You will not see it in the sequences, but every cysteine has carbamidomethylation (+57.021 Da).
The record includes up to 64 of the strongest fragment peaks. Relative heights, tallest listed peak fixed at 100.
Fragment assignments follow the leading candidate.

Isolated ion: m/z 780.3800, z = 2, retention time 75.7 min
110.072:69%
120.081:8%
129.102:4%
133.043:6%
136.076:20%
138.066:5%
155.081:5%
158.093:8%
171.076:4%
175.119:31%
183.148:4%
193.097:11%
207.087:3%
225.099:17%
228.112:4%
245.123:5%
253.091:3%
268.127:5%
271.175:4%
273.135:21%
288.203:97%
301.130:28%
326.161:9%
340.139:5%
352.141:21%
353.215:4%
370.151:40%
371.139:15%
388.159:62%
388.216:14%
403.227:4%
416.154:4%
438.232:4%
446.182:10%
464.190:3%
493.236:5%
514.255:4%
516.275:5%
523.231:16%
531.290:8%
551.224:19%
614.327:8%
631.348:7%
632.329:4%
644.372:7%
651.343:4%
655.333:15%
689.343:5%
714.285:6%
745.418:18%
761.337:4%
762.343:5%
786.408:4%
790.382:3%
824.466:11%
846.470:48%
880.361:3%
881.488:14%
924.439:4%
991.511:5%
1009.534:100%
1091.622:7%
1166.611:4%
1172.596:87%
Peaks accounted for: 1009.534 = y8, 288.203 = y2, 1172.596 = y9, 110.072 = immonium H, 388.159 = b3, 846.470 = y7, 370.151 = b3-H2O, 175.119 = y1, 301.130 = int. HY, 273.135 = int. HY-CO, 136.076 = immonium Y, 551.224 = b4, 745.418 = y6, 225.099 = int. SH, 523.231 = a4, 655.333 = y10++, 531.290 = y4, 158.093 = y1-NH3, 644.372 = y5, 714.285 = b5, 991.511 = y8-H2O, 514.255 = y4-NH3, 403.227 = y3, 271.175 = y2-NH3, 464.190 = int. HYY, 207.087 = int. SH-H2O
Best match: YSHYYTTIQDLR (firm)
Mods: none
Molecular formula: C71H102N18O22
Matched intensity: 75%
From protein: Keratin, type I cytoskeletal 19 (KRT19, P08727)
Protein positions: 127-138
Species: Homo sapiens
Observed mass: 1558.745 Da
Order taken from the database: Y1-S2

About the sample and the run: Organism: Homo sapiens. Conditions of this sample: material: colon mucosa biopsy (sigmoid); clinical group: healthy control; method: nanoLC C18, Q Exactive Plus, positive DDA, label-free. Fragmentation type: HCD.